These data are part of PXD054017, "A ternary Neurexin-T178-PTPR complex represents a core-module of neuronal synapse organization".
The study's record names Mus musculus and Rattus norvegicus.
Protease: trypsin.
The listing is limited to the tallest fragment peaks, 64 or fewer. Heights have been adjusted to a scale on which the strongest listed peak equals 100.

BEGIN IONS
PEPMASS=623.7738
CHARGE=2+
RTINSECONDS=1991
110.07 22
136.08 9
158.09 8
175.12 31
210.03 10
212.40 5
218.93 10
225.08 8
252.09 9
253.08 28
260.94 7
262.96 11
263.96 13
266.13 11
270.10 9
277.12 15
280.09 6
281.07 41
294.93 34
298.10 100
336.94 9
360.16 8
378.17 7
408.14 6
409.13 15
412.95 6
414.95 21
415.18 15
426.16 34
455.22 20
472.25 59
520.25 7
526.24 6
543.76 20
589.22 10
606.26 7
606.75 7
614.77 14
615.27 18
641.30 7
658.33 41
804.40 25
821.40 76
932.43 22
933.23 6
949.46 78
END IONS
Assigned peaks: 175.12 = y1, 472.25 = y4, 658.33 = y5, 821.40 = y6, 949.46 = y7, 543.76 = y8^2+, 298.10 = b2, 426.16 = b3, 589.22 = b4, 158.09 = y1-NH3, 455.22 = y4-NH3, 641.30 = y5-NH3, 932.43 = y7-NH3, 280.09 = b2-H2O, 408.14 = b3-H2O, 409.13 = b3-NH3, 270.10 = a2, 614.77 = precursor-H2O^2+, 615.27 = precursor-NH3^2+, 266.13 = internal HQ, 110.07 = imm(H), 136.08 = imm(Y)
Suggested sequence: C[Carbamidomethyl]HQYWPAER - 99%
Bond coverage: 6 of 8 | Precursor neutral mass: 1245.533 Da